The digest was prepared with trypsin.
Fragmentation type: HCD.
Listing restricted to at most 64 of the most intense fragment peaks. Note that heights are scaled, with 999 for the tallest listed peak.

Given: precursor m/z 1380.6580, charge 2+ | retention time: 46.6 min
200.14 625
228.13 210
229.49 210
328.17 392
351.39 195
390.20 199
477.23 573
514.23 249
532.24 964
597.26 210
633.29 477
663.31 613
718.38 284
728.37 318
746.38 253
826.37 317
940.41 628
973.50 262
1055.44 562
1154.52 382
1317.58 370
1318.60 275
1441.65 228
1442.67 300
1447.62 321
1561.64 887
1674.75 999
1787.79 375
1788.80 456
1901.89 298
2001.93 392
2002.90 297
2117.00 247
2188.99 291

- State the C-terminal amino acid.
  K, lysine.

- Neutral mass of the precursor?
  Mass (neutral) 2759.301 Da, computed as (m/z − 1.00728) × 2.

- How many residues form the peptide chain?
  Its length is 23 residues.

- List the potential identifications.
  NLPTFADTLIIDEYVDNYWSENK
P(correct): 99%
Also possible: nothing close

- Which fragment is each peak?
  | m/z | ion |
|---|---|
| 200.14 | a2 |
| 228.13 | b2 |
| 390.20 | y3 |
| 477.23 | y4 |
| 532.24 | internal PTFAD |
| 633.29 | internal PTFADT |
| 663.31 | y5 |
| 826.37 | y6 |
| 940.41 | y7 |
| 973.50 | b9 |
| 1055.44 | y8 |
| 1154.52 | y9 |
| 1317.58 | y10 |
| 1561.64 | y12 |
| 1674.75 | y13 |
| 1787.79 | y14 |
| 1788.80 | y14 isotope |
| 2001.93 | y16 |
| 2117.00 | y17 |

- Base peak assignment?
  The peak at m/z 1674.75 is the ion y13, which here means the last 13 residues (IDEYVDNYWSENK), charge 1+.

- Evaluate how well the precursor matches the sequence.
  With a calculated m/z of 1380.6556, the error comes to +1.7 ppm.

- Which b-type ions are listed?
  b2 and b9.